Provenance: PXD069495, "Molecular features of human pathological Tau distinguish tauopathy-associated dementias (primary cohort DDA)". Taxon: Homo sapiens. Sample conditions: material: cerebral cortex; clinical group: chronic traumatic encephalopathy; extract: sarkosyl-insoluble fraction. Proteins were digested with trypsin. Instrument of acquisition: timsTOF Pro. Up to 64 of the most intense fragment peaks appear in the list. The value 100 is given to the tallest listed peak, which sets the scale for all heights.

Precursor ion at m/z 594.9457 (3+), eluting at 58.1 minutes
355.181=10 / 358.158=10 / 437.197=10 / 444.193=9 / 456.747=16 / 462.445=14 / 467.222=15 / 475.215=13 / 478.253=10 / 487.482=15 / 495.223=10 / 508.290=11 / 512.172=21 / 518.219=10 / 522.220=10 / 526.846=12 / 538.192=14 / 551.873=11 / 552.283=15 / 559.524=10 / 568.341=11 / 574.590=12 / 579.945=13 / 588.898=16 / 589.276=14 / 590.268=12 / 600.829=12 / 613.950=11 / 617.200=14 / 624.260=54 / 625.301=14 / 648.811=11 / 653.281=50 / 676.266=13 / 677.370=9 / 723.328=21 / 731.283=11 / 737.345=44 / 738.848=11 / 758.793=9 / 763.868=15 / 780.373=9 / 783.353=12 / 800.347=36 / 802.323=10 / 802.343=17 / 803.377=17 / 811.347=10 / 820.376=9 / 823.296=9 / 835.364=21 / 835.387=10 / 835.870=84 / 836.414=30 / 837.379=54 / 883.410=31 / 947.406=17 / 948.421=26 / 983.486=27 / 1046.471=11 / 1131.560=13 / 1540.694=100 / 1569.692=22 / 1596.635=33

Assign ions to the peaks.
* 653.281 = y5
* 800.347 = y6 +F
* 947.406 = y7 +F
* 1046.471 = y8 +V
* 648.811 = y10(2+) +HL
* 1540.694 = y12 +DE
* 835.364 = y13(2+) +E
* 358.158 = b3 +LED
* 624.260 = b5 +EH
* 737.345 = b6 +L
* 836.414 = b7 +V
* 983.486 = b8 +F
* 883.410 = y7-CH4SO
* 589.276 = precursor-NH3(3+)

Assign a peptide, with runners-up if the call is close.
#1 LEDEHLVFFC[Propionamide]QM[Oxidation]GK 99%

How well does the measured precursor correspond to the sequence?
The m/z should be 594.9445 in theory, so the error is +2.0 ppm.

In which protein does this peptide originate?
Thiosulfate:glutathione sulfurtransferase (TSTD1, Q8NFU3), residues 70 to 83.